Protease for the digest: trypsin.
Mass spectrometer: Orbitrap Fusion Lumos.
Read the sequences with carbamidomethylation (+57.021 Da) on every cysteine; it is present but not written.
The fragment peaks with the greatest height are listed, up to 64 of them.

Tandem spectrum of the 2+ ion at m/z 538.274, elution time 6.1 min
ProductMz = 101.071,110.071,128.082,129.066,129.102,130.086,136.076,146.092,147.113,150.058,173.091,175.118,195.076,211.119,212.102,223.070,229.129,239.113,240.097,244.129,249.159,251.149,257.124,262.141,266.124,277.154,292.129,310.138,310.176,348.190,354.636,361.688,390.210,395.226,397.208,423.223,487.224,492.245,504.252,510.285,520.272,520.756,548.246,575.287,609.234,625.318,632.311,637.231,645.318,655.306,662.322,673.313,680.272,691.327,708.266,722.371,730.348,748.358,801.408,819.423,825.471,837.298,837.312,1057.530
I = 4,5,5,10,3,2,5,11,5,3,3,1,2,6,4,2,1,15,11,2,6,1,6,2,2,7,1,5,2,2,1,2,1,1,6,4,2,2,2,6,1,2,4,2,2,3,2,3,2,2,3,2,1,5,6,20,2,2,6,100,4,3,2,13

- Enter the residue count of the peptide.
  Residue count: 9.

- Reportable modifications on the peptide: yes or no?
  None.

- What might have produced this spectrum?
  QQPPDISYK (99%)

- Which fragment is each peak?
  {"a(1)": 101.071, "y(1)-H2O": 129.102, "y(1)-NH3": 130.086, "imm(Y)": 136.076, "y(1)": 147.113, "a(2)": 229.129, "b(2)-H2O": 239.113, "b(2)-NH3": 240.097, "b(2)": 257.124, "int(PPD)": 310.138, "y(2)": 310.176, "y(6) 2+": 361.688, "y(3)": 397.208, "int(PPDI)": 423.223, "b(5)-H2O": 548.246, "y(5)": 625.318, "int(PPDISY)": 673.313, "y(6)": 722.371, "b(7)-H2O": 748.358, "y(7)-H2O": 801.408, "y(7)": 819.423}

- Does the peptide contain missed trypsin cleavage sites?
  Zero.

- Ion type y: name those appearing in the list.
  y1, y2, y3, y5, y6 and y7.

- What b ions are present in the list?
  b2.